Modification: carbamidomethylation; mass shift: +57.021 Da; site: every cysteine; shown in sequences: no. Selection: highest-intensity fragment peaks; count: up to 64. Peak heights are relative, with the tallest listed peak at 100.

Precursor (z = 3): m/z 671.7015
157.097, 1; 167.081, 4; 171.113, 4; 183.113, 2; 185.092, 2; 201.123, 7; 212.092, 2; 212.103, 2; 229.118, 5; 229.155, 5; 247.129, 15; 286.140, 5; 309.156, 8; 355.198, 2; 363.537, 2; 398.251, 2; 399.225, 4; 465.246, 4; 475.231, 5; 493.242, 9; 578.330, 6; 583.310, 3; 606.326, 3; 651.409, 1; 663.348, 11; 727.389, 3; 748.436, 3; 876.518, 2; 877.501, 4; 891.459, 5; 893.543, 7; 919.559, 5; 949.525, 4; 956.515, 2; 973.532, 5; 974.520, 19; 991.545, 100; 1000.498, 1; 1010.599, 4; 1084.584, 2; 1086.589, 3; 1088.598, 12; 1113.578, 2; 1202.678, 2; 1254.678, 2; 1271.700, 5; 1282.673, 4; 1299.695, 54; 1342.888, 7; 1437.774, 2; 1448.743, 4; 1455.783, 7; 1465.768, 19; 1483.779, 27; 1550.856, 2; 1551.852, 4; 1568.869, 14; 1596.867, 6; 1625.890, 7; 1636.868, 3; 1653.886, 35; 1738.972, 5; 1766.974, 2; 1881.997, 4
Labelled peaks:
ion	m/z
y(2)+	247.129
b(3)+	398.251
b(5)+	651.409
b(7)+	876.518
b(8)+	991.545
b(9)+	1088.598
b(11)+	1299.695
b(13)+	1483.779
b(14)+	1596.867
b(15)+	1653.886
b(16)+	1766.974
b(17)+	1881.997
y(2)-H2O+	229.118
y(4)-H2O+	399.225
b(8)-H2O+	973.532
b(8)-NH3+	974.520
b(11)-NH3+	1282.673
b(13)-H2O+	1465.768
b(15)-NH3+	1636.868
a(11)+	1271.700
a(13)+	1455.783
a(14)+	1568.869
a(15)+	1625.890
a(16)+	1738.972
internal PS-CO	157.097
internal PS-H2O	167.081
internal IG	171.113
internal SI-H2O	183.113
internal PS	185.092
internal SI	201.123
internal PN	212.103
internal GID	286.140
internal PPN	309.156
internal PSIG	355.198
internal PPNPS	493.242
internal PSIGID	583.310
internal PPNPSI	606.326
Candidate peptides: {"RQLPRPQDPPNPSIGIDL": "99%"}
Modifications: none; Precursor neutral mass: 2012.083 Da; Stretches of unproven order: R1-L3, P4-R5, P6-Q7, P10-N11, P12-S13

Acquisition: The biological source of the sample is Caenorhabditis elegans. Sample details: strain: syp-4::ha(ie29); gfp::cosa-1(meIs8); genotype: HA-tagged SYP-4, GFP-tagged COSA-1; material: meiotic nuclei from germline; time: young adult (48 hours after L1); medium: peptone-enriched nematode growth medium with E. coli OP50; treatment: bait: anti-HA antibody (SYP-4::HA); extract: anti-HA immunoprecipitation, in-gel digestion. Proteins were proteolysed with chymotrypsin.